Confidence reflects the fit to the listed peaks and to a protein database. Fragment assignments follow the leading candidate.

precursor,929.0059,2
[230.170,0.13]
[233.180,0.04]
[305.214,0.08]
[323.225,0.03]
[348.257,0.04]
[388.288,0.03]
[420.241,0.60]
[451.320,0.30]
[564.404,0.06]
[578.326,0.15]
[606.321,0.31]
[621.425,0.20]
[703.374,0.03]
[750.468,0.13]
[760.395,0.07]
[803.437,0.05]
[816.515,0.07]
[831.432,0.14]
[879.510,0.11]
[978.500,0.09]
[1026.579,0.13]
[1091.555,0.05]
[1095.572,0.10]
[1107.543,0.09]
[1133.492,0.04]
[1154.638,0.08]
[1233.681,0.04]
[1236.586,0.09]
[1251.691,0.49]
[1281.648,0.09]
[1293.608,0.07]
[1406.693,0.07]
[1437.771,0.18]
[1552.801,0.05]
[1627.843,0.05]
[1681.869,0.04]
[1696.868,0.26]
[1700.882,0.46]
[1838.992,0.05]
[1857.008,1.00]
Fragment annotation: 451.32 -> y1; 564.40 -> y2; 621.43 -> y3; 750.47 -> y4; 879.51 -> y5; 1026.58 -> y6; 1154.64 -> y8; 1251.69 -> y9; 1437.77 -> y10; 420.24 -> b1; 606.32 -> b2; 703.37 -> b3; 760.40 -> b4; 831.43 -> b5; 978.50 -> b6; 1107.54 -> b7; 1236.59 -> b8; 1293.61 -> b9; 1406.69 -> b10; 1233.68 -> y9-H2O; 578.33 -> a2; 803.44 -> a5; 1857.01 -> prec; 305.21 -> cleaved tag
Candidate: [+304.2071]-DWPGAFEEGLK[+304.2071], probability 99%
Formula: C74[13C]14H131N15[15N]4O24
Calculated mass: 1855.9965 Da
Explained intensity: 75%
Residues the ladder does not order: none

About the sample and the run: Origin (species): Rattus norvegicus. Sample conditions: material: hippocampus; time: young adult (8 weeks old at start); tmt mix: ethanol gavage and water gavage rats; fraction: 23. Peptides were produced with trypsin as the protease. The spectra were recorded on Q Exactive HF.